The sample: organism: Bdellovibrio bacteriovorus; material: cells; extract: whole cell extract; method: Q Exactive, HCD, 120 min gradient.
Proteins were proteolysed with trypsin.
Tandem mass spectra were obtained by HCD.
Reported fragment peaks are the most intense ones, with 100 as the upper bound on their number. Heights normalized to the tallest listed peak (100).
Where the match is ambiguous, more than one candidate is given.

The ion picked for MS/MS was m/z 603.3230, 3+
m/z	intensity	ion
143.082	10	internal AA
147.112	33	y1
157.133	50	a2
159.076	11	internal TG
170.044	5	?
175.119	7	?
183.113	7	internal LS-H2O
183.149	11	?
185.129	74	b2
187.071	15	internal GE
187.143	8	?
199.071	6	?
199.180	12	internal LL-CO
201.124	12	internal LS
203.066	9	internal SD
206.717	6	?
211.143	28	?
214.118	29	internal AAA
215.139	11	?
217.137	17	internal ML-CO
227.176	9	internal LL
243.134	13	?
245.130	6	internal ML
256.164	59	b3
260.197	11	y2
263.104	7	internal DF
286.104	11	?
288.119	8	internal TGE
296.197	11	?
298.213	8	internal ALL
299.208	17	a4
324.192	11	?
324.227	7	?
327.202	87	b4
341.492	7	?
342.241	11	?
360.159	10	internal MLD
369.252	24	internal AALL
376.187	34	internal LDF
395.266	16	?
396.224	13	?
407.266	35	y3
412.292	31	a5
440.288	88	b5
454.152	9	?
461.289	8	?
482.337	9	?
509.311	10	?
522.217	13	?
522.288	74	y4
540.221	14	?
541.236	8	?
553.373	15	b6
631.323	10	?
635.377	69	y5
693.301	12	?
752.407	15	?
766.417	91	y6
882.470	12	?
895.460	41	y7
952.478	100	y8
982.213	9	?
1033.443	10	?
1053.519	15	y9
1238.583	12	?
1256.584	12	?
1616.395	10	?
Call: LAAALLSDTGEMLDFIK
Conf.: very strong, 99%
Modifications: none | Elemental formula: C81H134N18O26S | Error: +1.9 ppm | Share of listed intensity explained: 76% | Backbone bonds with an ion: 14 of 16 | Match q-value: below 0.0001 | Protein match: Glucokinase (B9G79_12625, A0A1Z3NA50) | Order not fixed by the main ion series: L1-A2, S7-D8